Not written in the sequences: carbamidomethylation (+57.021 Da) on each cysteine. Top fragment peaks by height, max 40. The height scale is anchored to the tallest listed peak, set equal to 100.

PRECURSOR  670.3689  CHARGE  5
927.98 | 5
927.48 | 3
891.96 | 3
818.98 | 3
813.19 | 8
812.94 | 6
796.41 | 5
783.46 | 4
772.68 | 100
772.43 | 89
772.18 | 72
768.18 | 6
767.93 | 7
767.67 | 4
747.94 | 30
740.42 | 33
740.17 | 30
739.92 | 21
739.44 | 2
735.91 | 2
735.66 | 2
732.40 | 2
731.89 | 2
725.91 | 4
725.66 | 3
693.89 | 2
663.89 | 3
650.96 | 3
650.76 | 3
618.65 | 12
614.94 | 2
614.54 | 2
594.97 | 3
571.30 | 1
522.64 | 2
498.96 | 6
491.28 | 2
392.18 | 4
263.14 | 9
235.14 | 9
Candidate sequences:
1. VYEGGAPAGAPKKSGGAAAAAAPAPAAEAGGKGKKGKK (low)
Precursor neutral mass: 3346.808 Da
Peak assignments:
y14++ 663.89
y16++ 747.94
y16+++ 498.96
y17++ 783.46
y17+++ 522.64
y18++ 818.98
b2 263.14
b3 392.18
b20+++ 571.30
b21++ 891.96
b21+++ 594.97
b22++ 927.48
b22+++ 618.65
a2 235.14
b22++ 13C 927.98

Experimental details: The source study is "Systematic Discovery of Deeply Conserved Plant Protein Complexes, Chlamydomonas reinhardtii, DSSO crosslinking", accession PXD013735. Source species: Chlamydomonas reinhardtii. Recorded for this sample: run type: fraction series; strain: UTEX 90; material: whole-cell native extract; treatment: DSSO crosslinking (0.5 mM, 1 hour); extract: size exclusion chromatography fraction of native extract; fraction: SEC fraction 15. Proteins were digested with chymotrypsin. Instrument: Orbitrap Fusion Lumos; fragmentation: CID.